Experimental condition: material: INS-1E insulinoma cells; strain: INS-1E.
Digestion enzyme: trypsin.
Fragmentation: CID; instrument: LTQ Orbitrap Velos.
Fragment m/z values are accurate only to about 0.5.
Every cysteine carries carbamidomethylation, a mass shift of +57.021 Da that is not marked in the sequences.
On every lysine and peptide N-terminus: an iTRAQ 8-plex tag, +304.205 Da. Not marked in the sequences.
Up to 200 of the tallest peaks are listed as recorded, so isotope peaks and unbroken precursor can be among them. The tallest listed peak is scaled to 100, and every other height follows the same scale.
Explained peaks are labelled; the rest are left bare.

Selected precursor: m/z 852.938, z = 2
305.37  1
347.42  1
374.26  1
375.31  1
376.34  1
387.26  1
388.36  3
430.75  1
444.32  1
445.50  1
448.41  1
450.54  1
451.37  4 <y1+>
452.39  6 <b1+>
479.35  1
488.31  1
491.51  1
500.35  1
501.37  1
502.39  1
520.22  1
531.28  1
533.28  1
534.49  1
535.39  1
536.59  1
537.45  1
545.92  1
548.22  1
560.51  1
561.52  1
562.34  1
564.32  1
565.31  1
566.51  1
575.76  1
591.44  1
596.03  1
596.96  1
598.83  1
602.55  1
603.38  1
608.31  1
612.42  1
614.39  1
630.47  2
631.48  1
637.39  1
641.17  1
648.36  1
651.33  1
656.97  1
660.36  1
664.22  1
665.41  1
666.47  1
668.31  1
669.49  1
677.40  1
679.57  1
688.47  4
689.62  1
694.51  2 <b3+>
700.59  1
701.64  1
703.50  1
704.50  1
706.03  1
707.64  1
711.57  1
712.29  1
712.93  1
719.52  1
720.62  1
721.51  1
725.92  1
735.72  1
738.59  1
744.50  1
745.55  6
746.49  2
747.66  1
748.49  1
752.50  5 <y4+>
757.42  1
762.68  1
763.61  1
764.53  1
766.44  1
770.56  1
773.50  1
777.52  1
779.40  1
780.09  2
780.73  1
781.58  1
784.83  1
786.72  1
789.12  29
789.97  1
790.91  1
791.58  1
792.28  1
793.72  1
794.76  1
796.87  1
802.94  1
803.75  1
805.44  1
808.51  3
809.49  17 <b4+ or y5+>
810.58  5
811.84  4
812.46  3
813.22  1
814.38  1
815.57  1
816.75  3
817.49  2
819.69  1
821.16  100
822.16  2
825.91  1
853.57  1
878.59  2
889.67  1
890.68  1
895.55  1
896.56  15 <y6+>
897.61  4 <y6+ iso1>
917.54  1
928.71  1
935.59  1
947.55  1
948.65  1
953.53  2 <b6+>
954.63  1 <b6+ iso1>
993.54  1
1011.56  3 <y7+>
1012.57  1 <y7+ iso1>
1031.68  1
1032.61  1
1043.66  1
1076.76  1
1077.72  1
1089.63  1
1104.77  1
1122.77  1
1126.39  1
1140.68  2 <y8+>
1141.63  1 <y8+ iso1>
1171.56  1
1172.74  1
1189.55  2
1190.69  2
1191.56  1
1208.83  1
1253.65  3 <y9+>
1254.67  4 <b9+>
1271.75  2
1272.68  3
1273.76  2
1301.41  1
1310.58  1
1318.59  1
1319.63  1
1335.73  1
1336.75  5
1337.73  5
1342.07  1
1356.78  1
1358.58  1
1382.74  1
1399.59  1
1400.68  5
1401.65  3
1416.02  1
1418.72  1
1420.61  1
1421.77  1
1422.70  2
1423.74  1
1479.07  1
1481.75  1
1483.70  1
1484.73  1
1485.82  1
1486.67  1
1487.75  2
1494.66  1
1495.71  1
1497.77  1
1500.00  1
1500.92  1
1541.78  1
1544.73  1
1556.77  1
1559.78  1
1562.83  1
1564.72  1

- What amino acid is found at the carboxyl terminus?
  K (lysine).

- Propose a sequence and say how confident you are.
  M[Oxidation]IEDSGPGM[Oxidation]K, 0.99

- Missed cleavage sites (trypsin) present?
  Zero.

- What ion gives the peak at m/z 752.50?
  The m/z 752.50 peak is y4+, meaning the last 4 residues (PGMK), charge 1+.

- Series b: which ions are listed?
  b1, b3, b6 and b9.

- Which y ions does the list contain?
  y1, y4, y6, y7, y8 and y9.